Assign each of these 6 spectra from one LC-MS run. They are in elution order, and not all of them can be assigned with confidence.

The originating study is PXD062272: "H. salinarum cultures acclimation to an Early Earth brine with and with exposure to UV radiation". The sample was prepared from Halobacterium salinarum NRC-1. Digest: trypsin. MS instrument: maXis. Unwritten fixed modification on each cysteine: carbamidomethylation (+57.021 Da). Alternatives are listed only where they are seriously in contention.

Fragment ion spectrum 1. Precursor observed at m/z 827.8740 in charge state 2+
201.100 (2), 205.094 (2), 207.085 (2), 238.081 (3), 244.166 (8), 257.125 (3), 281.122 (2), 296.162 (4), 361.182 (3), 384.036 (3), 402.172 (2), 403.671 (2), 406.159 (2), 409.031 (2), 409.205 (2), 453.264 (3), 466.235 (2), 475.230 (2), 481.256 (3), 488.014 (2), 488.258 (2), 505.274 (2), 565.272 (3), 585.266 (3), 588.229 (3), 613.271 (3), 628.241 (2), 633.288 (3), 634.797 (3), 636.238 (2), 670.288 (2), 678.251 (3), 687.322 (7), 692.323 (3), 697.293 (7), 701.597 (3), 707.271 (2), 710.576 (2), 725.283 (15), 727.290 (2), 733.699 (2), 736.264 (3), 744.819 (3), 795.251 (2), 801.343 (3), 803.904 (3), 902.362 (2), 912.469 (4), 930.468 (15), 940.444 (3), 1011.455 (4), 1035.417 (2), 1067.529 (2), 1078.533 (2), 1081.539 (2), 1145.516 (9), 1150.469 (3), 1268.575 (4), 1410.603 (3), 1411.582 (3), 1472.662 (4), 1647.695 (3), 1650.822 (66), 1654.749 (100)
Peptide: GGDTGEAHPDVNFNPK
Chance of being right: 0.90
Intensity explained: 44%; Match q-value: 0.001; Measured neutral mass: 1653.733 Da
Ions assigned:
244.166 y2+
505.274 y4+
930.468 y8+
1067.529 y9+
588.229 b7+
725.283 b8+
1150.469 b12+
1411.582 b14+
488.258 y4-NH3+
912.469 y8-H2O+
707.271 b8-H2O+
697.293 b14-H2O++
1654.749 precursor+

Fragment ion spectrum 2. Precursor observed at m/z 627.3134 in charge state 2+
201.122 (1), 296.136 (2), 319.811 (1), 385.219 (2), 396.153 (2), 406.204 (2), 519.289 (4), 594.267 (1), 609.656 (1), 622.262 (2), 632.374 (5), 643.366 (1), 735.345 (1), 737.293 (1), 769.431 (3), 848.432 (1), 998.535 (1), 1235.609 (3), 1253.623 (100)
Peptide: [Gln->pyro-Glu]-QGSASAHILSSGR
Chance of being right: 0.90
Intensity explained: 92%; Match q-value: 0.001; Measured neutral mass: 1252.612 Da
Ions assigned:
406.204 y4+
519.289 y5+
632.374 y6+
769.431 y7+
385.219 y7++
998.535 y10+
622.262 b7+
735.345 b8+
848.432 b9+
396.153 b5-H2O+
594.267 a7+
1253.623 precursor+

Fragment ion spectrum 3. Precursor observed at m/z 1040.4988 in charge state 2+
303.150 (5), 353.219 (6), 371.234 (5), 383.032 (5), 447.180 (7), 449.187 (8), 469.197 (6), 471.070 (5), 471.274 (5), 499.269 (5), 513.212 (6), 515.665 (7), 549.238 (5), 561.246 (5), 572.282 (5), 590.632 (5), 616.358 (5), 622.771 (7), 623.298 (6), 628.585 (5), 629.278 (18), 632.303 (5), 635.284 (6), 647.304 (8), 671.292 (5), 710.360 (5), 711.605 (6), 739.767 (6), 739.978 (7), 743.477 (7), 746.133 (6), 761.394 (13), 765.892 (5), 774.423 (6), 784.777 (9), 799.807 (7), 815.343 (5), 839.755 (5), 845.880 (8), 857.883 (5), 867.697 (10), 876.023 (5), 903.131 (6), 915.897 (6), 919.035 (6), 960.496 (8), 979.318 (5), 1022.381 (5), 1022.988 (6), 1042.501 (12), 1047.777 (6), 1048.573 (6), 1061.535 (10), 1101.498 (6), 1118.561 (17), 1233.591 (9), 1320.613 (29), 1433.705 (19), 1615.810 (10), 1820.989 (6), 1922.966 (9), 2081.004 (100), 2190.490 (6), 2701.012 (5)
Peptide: M[Oxidation]AVETVLSDGTGEFQQPVR
Chance of being right: 0.90
Intensity explained: 21%; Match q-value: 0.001; Measured neutral mass: 2078.983 Da
Ions assigned:
371.234 y3+
774.423 y6+
960.496 y8+
1061.535 y9+
1118.561 y10+
1233.591 y11+
1320.613 y12+
1433.705 y13+
647.304 b6+
1615.810 y15-H2O+

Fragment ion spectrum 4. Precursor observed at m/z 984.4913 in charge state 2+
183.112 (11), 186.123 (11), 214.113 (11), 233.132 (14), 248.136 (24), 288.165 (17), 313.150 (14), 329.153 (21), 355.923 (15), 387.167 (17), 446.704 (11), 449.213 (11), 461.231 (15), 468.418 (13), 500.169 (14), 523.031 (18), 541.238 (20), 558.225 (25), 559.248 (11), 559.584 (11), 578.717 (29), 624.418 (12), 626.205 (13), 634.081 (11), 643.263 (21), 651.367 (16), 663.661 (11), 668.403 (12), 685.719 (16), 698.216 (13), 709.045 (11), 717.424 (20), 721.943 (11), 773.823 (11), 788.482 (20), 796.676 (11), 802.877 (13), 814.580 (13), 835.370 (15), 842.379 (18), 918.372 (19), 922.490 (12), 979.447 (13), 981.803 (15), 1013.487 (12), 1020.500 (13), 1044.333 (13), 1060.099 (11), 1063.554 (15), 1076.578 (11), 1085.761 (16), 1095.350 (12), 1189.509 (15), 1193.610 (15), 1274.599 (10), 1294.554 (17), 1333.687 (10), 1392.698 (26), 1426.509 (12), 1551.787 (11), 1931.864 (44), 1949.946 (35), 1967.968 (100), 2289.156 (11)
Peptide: QFAAGTAEEFQAAATSVLR
Chance of being right: 0.60
Measured neutral mass: 1966.968 Da
Ions assigned:
717.424 y7+
1392.698 y13+
559.248 b6-NH3+
248.136 a2+

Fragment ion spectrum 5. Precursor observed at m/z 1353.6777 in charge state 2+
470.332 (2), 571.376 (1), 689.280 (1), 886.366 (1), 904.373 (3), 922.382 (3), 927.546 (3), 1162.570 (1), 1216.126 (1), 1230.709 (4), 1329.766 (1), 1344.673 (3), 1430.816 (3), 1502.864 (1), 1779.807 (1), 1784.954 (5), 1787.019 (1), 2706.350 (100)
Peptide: EFSAGSGATNPDAATVGFVGGIETPLIK
Chance of being right: 0.90
Intensity explained: 95%; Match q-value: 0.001; Measured neutral mass: 2705.341 Da
Ions assigned:
470.332 y4+
571.376 y5+
927.546 y9+
1230.709 y12+
1329.766 y13+
1430.816 y14+
1784.954 y18+
922.382 b10+
1779.807 b19+
689.280 b8-H2O+
904.373 b10-H2O+
1344.673 precursor-H2O++
2706.350 precursor+

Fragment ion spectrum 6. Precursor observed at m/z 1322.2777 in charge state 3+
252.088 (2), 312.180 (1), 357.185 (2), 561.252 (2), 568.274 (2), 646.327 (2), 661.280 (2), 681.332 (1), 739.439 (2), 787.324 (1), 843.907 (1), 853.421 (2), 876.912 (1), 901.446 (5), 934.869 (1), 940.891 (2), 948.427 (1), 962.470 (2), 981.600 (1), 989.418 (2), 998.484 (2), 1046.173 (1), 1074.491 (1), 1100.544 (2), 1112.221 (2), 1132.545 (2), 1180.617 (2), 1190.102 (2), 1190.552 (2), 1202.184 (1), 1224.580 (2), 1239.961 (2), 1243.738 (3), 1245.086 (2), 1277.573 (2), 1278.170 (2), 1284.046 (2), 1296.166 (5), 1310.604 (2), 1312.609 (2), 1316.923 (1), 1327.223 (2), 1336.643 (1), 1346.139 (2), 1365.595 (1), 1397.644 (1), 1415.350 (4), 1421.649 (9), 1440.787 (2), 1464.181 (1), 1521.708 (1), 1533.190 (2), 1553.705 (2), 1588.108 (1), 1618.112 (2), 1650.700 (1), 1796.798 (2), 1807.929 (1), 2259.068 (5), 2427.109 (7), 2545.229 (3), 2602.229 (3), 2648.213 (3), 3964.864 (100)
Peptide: KFEAGFTAGVNDVSEDIDVLSSYVGSFNDPSAGQSQAR
Chance of being right: 0.60
Measured neutral mass: 3963.811 Da
Ions assigned:
646.327 y6+
901.446 y9+
1277.573 y12+
1421.649 y14+
1336.643 b13+
948.427 b18++
357.185 y3-NH3+
998.484 y10-H2O+
876.912 y17-H2O++
1650.700 b16-NH3+
1132.545 b22-H2O++
2427.109 b23-H2O+